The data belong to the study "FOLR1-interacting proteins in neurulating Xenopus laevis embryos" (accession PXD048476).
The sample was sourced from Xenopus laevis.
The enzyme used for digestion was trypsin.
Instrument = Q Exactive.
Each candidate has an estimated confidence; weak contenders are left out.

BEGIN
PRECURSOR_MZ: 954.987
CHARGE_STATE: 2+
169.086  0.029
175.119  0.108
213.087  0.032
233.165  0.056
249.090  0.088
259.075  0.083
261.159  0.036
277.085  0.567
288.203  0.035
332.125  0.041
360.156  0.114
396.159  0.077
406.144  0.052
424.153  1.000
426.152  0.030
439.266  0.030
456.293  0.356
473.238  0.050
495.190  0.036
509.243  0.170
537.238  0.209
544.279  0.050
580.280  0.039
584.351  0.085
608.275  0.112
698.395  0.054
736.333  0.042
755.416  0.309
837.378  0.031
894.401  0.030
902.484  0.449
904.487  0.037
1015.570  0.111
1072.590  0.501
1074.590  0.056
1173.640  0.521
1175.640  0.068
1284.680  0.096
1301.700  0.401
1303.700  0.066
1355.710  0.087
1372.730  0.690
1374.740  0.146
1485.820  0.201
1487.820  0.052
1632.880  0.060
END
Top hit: M[Oxidation]EFIAQTGIFGNQPALR (almost certain)
PTMs: oxidation on M1
Formula: C85H133N23O25S
Matched intensity: 93%
Cleavages seen: 14 of 16
Neutral mass: 1907.959 Da
Assigned peaks: {"y1+": 175.119, "b2-CH4SO+": 213.087, "FI-CO internal": 233.165, "a2+": 249.090, "b2-H2O+": 259.075, "FI internal": 261.159, "b2+": 277.085, "y2+": 288.203, "b3-CH4SO+": 360.156, "a3+": 396.159, "b3-H2O+": 406.144, "b3+": 424.153, "y4-NH3+": 439.266, "y4+": 456.293, "b4-CH4SO+": 473.238, "a4+": 509.243, "b4+": 537.238, "b5-CH4SO+": 544.279, "a5+": 580.280, "y5+": 584.351, "b5+": 608.275, "y6+": 698.395, "b6+": 736.333, "y7+": 755.416, "b7+": 837.378, "b8+": 894.401, "y8+": 902.484, "y9+": 1015.570, "y10+": 1072.590, "y11+": 1173.640, "y12-NH3+": 1284.680, "y12+": 1301.700, "y13-NH3+": 1355.710, "y13+": 1372.730, "y14+": 1485.820, "y15+": 1632.880}